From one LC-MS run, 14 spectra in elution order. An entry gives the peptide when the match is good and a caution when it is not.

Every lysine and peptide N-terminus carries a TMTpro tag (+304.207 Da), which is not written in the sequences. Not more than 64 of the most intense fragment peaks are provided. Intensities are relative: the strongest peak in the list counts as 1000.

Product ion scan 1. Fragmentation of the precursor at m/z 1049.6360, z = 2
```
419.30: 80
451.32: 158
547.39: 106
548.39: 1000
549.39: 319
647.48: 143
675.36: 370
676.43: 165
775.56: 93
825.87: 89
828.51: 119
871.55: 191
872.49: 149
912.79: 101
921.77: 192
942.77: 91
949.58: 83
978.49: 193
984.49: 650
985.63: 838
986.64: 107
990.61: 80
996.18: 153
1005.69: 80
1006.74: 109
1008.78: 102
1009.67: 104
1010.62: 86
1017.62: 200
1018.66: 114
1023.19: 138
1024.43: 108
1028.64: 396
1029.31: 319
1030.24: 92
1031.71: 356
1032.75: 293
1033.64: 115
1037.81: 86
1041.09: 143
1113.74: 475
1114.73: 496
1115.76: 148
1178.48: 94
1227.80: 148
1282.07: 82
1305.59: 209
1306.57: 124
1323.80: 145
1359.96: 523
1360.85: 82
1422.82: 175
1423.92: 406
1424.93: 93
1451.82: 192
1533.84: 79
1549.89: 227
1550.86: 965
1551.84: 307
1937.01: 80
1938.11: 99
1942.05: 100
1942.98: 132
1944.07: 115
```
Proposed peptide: NQQPVLPAGLQ(deam)VPK (moderate, 70%); else NQQ(deam)PVLPAGLQVPK (very weak, 20%)
Peak assignments for the first candidate:
y2 548.39
b12 1550.86
b6 984.49
y8 1114.73
y11 1423.92
b3 675.36
y2 M+1 549.39
y7 1017.62
b11 1451.82
b5 or y5-H2O 871.55
b3 M+1 676.43
y1 451.32
y9 1227.80
y8 M+1 1115.76
y3 647.48
y7 M+1 1018.66
b2 547.39
y11 M+1 1424.93
b1 419.30
b12-NH3 1533.84

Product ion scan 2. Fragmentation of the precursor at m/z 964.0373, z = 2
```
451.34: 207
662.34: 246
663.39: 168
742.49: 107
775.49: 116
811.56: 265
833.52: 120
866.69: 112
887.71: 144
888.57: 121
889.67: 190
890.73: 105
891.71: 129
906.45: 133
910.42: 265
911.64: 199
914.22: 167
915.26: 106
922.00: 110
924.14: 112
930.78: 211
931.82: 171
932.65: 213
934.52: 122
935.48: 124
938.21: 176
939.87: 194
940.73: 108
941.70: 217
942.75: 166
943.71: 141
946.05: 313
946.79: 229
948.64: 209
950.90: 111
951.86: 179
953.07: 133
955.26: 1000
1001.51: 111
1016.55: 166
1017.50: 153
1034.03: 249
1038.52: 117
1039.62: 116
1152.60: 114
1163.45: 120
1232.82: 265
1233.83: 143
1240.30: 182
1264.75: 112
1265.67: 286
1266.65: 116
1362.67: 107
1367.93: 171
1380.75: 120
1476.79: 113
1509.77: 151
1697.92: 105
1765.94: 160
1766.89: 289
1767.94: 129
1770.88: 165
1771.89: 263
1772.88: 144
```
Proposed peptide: IEDLLQ(deam)SEENK (weak, 60%); else IEDLLQSEEN(deam)K (very weak, 25%)
Peak assignments for the first candidate:
precursor-H2O²⁺ 955.26
y8 1265.67
y5 910.42
b3 662.34
y1 451.34
y10 1509.77
y9 1380.75
b4 775.49
y8 M+1 1266.65
y7 1152.60
b10 1476.79
b9 1362.67

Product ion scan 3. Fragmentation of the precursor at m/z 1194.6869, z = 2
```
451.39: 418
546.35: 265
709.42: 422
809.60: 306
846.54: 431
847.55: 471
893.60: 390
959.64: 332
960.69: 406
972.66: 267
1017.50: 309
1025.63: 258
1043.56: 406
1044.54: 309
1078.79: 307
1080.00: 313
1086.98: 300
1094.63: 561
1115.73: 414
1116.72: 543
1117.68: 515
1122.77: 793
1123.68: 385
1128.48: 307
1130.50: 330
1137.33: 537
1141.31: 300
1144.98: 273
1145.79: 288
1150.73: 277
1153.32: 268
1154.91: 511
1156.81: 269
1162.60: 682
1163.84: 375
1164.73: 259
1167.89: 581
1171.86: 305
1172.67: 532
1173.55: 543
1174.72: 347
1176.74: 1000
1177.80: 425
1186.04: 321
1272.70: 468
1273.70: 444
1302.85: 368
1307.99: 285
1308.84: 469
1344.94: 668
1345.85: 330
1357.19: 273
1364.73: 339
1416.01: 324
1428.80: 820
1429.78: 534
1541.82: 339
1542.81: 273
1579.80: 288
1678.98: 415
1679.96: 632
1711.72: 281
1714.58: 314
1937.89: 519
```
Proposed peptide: QLYHLGVVEAYSGLTK at M+2 (strong, 90%)
Peak assignments:
y8 1172.67
b4 846.54
b3 709.42
y1 451.39
b7 1115.73
y7 1043.56
b5 959.64
y7 M+1 1044.54
y5 809.60
y6 972.66
b2 546.35
y7-H2O 1025.63

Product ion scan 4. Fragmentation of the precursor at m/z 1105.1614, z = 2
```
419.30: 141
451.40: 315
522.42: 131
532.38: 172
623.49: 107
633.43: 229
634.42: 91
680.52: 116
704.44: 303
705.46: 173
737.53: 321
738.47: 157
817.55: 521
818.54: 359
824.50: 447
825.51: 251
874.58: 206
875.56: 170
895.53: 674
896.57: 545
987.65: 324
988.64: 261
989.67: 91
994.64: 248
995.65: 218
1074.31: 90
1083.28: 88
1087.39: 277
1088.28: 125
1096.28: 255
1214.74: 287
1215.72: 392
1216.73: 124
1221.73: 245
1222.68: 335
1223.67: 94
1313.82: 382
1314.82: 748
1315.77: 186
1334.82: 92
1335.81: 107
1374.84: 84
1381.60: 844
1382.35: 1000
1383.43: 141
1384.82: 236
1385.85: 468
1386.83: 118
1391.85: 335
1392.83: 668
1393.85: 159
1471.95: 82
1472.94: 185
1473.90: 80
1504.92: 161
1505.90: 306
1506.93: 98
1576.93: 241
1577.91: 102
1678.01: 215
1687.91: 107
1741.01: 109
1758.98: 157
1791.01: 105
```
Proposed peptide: NLTALGLN(deam)LVASGGTAK (moderate, 70%)
Peak assignments:
b10 1314.82
y7 895.53
y12 1392.83
b5 817.55
b11 1385.85
y6 824.50
b9 1215.72
y10 1222.68
b7 987.65
y5 737.53
y1 451.40
y13 1505.90
b4 704.44
b7 M+1 988.64
precursor-H2O²⁺ 1096.28
y6 M+1 825.51
y8 994.64
y14 1576.93
b3 633.43
y15 1678.01
b6 874.58
b10 M+1 1315.77
b12 1472.94
b4 M+1 705.46
b2 532.38
y12 M+1 1393.85
b16 1758.98
y5 M+1 738.47
b1 419.30
y2 522.42
b9 M+1 1216.73
b11 M+1 1386.83
y4 680.52
b16-H2O 1741.01
y3 623.49
b15 1687.91
y11 1335.81
y16 1791.01
y14 M+1 1577.91
y13 M+1 1506.93
y10 M+1 1223.67
b3 M+1 634.42
y12-H2O 1374.84
b12 M+1 1473.90

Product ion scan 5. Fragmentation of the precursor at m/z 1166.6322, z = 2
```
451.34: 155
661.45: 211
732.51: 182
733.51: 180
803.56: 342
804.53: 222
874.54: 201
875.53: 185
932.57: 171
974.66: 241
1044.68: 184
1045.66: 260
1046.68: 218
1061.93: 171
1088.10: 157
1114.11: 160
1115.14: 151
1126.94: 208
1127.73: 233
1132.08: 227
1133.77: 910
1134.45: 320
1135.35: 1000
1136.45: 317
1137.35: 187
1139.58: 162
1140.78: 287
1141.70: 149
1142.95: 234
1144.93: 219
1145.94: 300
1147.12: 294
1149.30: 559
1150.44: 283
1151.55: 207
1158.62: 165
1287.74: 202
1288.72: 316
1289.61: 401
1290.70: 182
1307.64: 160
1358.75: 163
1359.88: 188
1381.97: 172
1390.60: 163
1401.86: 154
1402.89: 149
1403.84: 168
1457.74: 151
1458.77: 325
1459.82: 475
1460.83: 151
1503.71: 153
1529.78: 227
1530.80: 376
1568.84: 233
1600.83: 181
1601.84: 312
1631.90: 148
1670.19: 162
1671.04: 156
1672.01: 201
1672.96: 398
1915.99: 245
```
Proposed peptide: LNEAAAGLNQ(deam)AATELVQASR (moderate, 80%)
Peak assignments:
b13 1530.80
b5 803.56
y14 1458.77
y12 1288.72
b9-H2O 1140.78
y10 1045.66
y9 974.66
y15 1529.78
b5 M+1 804.53
y10 M+1 1046.68
b3 661.45
b10 1287.74
b6 874.54
y17 1672.01
b8 1044.68
b4 732.51
y16 1600.83
b9 1158.62
b11 1358.75
y13 1401.86
y13 M+1 1402.89
a14 1631.90

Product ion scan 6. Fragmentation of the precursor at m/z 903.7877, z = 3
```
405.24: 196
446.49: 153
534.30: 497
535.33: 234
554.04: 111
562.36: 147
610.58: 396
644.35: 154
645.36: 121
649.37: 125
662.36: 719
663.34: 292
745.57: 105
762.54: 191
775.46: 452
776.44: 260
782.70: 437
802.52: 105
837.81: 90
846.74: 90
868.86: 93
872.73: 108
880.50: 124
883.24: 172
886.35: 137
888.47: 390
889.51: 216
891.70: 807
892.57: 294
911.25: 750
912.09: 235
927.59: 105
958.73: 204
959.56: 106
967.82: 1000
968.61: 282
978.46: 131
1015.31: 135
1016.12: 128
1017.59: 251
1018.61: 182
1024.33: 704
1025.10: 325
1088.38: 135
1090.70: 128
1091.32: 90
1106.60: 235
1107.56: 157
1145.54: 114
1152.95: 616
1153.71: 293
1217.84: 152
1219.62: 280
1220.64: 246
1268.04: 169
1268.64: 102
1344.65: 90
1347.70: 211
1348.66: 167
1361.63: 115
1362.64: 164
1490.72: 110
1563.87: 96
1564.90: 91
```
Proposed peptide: DAASLESQLQ(deam)DTQELLQEETR (weak, 55%); else DAASLESQLQDTQ(deam)ELLQEETR (very weak, 25%); else DAASLESQ(deam)LQDTQELLQEETR (very weak, 10%)
These differ only in where the modification sits.
Peak assignments for the first candidate:
b15²⁺ 967.82
b6 891.70
b14²⁺ 911.25
y5 662.36
b16²⁺ 1024.33
b18²⁺ 1152.95
y4 534.30
y6 775.46
b12²⁺ 782.70
b9²⁺ 610.58
y7 888.47
b6 M+1 892.57
y5 M+1 663.34
b9 1219.62
y6 M+1 776.44
y8 1017.59
b9 M+1 1220.64
b8 1106.60
y4 M+1 535.33
y7 M+1 889.51
y3 405.24
b5 762.54
y8 M+1 1018.61
b20²⁺ 1268.04
b8 M+1 1107.56
y5-H2O 644.35
b19²⁺ 1217.84
b3 562.36
b7 978.46
b4 649.37
y11 1361.63
y9 or y20²⁺ 1145.54
y12 1490.72
y13²⁺ 802.52
y11-NH3 1344.65

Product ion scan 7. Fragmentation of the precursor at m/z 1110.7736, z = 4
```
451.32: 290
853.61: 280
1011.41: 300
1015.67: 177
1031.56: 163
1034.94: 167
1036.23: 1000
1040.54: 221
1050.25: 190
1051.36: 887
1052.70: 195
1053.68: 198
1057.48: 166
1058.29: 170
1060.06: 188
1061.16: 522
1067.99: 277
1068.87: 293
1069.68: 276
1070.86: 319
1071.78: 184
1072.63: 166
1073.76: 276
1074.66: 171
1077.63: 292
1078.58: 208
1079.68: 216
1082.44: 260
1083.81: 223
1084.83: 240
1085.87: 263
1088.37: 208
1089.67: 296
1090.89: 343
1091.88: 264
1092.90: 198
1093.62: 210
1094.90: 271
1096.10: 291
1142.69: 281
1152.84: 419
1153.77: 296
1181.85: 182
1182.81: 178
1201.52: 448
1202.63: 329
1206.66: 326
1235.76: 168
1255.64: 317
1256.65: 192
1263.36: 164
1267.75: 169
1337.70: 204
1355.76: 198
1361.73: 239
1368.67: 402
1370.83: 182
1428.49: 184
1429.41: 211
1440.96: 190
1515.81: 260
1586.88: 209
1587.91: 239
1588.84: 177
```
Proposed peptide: M(ox)YTDIQEPMLSAAQEQFGGNPFASLVSNTSSGEGSQPSR at M+1 (very weak, 35%); else M(ox)YTDIQEPMLSAAQEQFGGN(deam)PFASLVSNTSSGEGSQPSR (very weak, 10%)
The extra dalton could be deamidation or an isotope peak.
Peak assignments for the first candidate:
b7 1201.52
b17²⁺ 1152.84
b7 M+1 1202.63
y12 1206.66
y20²⁺ 1011.41
y22²⁺ 1068.87

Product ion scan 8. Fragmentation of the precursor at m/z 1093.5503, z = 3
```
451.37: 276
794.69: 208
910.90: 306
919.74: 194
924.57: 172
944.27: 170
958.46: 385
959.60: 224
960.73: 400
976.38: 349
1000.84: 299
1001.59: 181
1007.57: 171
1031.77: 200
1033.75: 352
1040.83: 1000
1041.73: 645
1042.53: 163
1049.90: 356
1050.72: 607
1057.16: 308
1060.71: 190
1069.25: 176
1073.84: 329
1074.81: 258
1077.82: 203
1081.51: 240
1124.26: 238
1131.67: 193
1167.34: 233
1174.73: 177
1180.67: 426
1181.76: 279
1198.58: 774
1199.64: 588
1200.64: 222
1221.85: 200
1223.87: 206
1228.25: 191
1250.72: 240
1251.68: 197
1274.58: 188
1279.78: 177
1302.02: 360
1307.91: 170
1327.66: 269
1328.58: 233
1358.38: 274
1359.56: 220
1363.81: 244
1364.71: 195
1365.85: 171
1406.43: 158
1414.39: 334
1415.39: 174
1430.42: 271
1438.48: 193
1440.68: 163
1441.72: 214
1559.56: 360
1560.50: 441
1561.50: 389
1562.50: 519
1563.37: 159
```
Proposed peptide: EFEDVVNILHSSYLEPTSVTNFNYR at M+1 (weak, 40%); else EFEDVVNILHSSYLEPTSVTN(deam)FNYR (very weak, 20%); else EFEDVVN(deam)ILHSSYLEPTSVTNFNYR (very weak, 10%); else EFEDVVNILHSSYLEPTSVTNFN(deam)YR (very weak, 10%)
The extra dalton could be deamidation or an isotope peak.
Peak assignments for the first candidate:
b15²⁺ 1040.83
y10 1198.58
y10 M+1 1199.64
b14²⁺ 976.38
y11 1327.66
b9 1363.81
b8 1250.72
y11 M+1 1328.58
b11²⁺ 794.69
b19-H2O²⁺ 1223.87
b15-H2O²⁺ 1031.77
b8 M+1 1251.68
b9 M+1 1364.71
b13²⁺ 919.74
b5 924.57
y12 1440.68

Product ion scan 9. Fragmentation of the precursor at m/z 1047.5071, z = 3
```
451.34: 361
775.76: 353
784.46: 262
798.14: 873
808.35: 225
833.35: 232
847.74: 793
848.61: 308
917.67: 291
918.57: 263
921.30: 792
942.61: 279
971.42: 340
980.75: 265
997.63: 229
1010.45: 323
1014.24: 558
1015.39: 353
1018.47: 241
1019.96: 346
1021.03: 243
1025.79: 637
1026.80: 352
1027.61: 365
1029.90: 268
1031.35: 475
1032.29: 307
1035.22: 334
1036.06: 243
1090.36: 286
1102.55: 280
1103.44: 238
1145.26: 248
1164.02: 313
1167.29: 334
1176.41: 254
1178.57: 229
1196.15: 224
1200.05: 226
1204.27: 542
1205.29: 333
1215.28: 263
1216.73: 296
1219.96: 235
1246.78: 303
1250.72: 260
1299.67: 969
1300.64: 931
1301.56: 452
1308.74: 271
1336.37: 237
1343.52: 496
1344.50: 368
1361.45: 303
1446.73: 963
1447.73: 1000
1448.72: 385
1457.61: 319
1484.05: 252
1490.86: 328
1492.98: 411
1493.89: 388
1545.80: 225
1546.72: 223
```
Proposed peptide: DQMEYMLQNHVFPLFSSELGYMR at M+1 (strong, 90%); else DQMEYMLQN(deam)HVFPLFSSELGYMR (very weak, 5%)
The extra dalton could be deamidation or an isotope peak.
Peak assignments for the first candidate:
y12 M+1 1447.73
y11 1299.67
y12 1446.73
y11 M+1 1300.64
b10²⁺ 798.14
b11²⁺ 847.74
b12²⁺ 921.30
b8 1343.52
b8 M+1 1344.50
y17²⁺ 1019.96
b5 971.42
b9 1457.61
b6 1102.55
y8 942.61
b6 M+1 1103.44
b20²⁺ 1336.37
b4 808.35
y13 1545.80
y13 M+1 1546.72

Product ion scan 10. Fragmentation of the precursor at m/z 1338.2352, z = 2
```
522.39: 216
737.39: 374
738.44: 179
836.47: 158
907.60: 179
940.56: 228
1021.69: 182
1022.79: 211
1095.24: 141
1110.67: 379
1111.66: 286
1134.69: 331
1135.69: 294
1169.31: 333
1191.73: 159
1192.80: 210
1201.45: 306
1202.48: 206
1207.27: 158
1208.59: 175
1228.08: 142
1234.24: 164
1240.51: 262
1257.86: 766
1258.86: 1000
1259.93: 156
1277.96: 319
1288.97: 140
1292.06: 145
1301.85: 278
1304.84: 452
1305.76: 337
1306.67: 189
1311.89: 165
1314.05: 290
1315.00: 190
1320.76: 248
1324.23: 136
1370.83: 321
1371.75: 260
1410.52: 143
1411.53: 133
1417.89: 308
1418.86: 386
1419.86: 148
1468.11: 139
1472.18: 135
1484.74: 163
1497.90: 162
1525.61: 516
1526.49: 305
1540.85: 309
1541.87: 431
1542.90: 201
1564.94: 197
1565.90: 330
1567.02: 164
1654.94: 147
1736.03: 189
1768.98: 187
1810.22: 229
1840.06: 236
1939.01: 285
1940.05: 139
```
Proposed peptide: GPYDVAN(deam)LGLLFGLSESDAK (weak, 50%); else GPYDVANLGLLFGLSESDAK at M+1 (weak, 40%)
The extra dalton could be deamidation or an isotope peak.
Peak assignments for the first candidate:
y9 1257.86
b11 1418.86
y8 1110.67
b4 737.39
b12 1565.90
y10 1370.83
y12 1540.85
b8 1135.69
y8 M+1 1111.66
y16 1939.01
y10 M+1 1371.75
y15 1840.06
y6 940.56
y2 522.39
b9 1192.80
b14 1736.03
y14 1768.98
b6 907.60
b4 M+1 738.44
b12 M+1 1567.02
b5 836.47
b11 M+1 1419.86
y16 M+1 1940.05

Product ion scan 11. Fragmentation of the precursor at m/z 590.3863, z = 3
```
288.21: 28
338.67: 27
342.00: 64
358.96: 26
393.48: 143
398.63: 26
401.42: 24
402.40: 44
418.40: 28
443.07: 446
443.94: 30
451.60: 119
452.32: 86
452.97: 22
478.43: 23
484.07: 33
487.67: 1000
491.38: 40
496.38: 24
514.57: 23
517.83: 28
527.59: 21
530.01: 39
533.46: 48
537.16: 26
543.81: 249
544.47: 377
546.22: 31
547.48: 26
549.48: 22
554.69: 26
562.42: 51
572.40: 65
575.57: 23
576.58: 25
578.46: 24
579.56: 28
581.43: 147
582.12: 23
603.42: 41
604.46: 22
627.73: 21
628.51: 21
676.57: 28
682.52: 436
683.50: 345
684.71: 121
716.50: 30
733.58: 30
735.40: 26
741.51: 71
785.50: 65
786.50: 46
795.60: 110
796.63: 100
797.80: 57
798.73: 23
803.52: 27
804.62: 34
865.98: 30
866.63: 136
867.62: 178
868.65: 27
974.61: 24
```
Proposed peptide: IGGALSVALPALLLR at M+1 (strong, 90%)
Peak assignments:
b8²⁺ 487.67
b7-H2O²⁺ 443.07
y6 682.52
b9²⁺ 543.81
y8 866.63
b7²⁺ 451.60
y7 795.60
b4 603.42
b5 716.50
y2 288.21
b1 418.40
b6 803.52
y3 401.42

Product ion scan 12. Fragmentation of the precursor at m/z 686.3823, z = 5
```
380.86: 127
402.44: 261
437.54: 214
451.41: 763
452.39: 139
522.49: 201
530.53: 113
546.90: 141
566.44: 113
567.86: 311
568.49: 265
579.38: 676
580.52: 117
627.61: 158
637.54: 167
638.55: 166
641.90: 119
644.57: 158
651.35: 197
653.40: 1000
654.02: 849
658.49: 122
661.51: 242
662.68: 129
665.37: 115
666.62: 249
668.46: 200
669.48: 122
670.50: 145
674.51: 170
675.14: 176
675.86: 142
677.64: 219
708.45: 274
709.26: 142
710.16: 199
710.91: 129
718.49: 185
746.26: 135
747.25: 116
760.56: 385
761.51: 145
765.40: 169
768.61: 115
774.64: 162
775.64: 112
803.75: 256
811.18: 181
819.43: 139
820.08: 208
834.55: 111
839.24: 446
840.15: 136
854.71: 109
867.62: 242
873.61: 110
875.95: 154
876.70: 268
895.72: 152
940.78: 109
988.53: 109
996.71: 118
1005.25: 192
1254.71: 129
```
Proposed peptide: NLEVLNFFNNQIEELPTQISSLQK at M+1 (moderate, 70%); else NLEVLN(deam)FFNNQIEELPTQISSLQK (very weak, 15%)
The extra dalton could be deamidation or an isotope peak.
Peak assignments for the first candidate:
y9²⁺ 653.40
y1 451.41
y2 579.38
y12²⁺ 839.24
b4 760.56
b7²⁺ 567.86
b3 661.51
y10²⁺ 710.16
b14²⁺ 1005.25
y3-H2O 674.51
y11²⁺ 774.64
b12²⁺ 875.95
y13²⁺ 895.72
b4 M+1 761.51
y1 M+1 452.39
b3 M+1 662.68
y2 M+1 580.52
b5 873.61
b13²⁺ 940.78

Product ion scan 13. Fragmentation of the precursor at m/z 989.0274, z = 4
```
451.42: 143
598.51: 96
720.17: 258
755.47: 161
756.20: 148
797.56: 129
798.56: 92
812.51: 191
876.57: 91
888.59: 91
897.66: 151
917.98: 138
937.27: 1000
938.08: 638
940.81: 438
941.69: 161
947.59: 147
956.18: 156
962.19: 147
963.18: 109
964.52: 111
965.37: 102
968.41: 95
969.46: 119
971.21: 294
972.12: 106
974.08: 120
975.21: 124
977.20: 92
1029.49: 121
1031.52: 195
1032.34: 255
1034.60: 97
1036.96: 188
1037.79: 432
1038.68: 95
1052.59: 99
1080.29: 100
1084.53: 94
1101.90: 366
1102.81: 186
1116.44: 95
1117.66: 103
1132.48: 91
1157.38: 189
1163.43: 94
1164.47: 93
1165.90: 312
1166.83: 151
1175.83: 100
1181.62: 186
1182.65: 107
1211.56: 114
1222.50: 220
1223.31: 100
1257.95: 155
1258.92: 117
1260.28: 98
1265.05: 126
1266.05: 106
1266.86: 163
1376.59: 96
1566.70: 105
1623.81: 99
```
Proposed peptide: ELLSEASFQEALQESIPDIQAHEWVPLWLLR at M+1 (moderate, 75%); else ELLSEASFQ(deam)EALQESIPDIQAHEWVPLWLLR (very weak, 10%)
The extra dalton could be deamidation or an isotope peak.
Peak assignments for the first candidate:
y15²⁺ 937.27
b14²⁺ 940.81
y18²⁺ 1101.90
y19²⁺ 1165.90
y20²⁺ 1222.50
y17²⁺ 1036.96
b8 1181.62
y21²⁺ 1257.95
b6 947.59
y6 797.56
b15-H2O²⁺ 975.21
y9 1211.56
b8 M+1 1182.65
b17-H2O²⁺ 1080.29
b7 1034.60
y14²⁺ 888.59
b5 876.57

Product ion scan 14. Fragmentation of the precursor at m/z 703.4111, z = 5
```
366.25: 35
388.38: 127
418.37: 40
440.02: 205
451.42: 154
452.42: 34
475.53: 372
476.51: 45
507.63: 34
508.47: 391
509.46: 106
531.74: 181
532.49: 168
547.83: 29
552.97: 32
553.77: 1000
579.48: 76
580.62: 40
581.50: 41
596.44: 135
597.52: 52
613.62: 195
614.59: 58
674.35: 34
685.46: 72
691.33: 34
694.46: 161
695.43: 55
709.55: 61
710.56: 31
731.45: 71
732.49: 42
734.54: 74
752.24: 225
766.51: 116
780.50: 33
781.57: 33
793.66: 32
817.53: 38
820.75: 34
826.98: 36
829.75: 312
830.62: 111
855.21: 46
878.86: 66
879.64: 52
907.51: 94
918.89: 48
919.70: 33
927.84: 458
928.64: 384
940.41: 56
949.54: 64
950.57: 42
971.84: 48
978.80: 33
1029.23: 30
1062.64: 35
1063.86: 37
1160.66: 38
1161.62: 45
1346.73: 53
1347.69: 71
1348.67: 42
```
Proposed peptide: LANQFAIYKPVTDFFLQLVDAGK at M+2 (strong, 90%)
Peak assignments:
b11²⁺ or y14²⁺ 927.84
y2 508.47
b6²⁺ 475.53
y12²⁺ or b9²⁺ 829.75
b5²⁺ 440.02
b8²⁺ 613.62
y4 694.46
y1 451.42
y2 M+1 509.46
y3 579.48
b4 731.45
b6 949.54
y4 M+1 695.43
b4 M+1 732.49
b6 M+1 950.57
b1 418.37
b7 1062.64
y1 M+1 452.42
y5 793.66

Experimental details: The sample originates from Homo sapiens. Experimental condition: strain: HEK293T; material: cultured cells; extract: AHA-labelled newly synthesized proteins, streptavidin enrichment. Digest: trypsin. The mass spectrometer used was Orbitrap Fusion Lumos, with CID as the fragmentation method. MS2 resolution: low (0.5 m/z tolerance).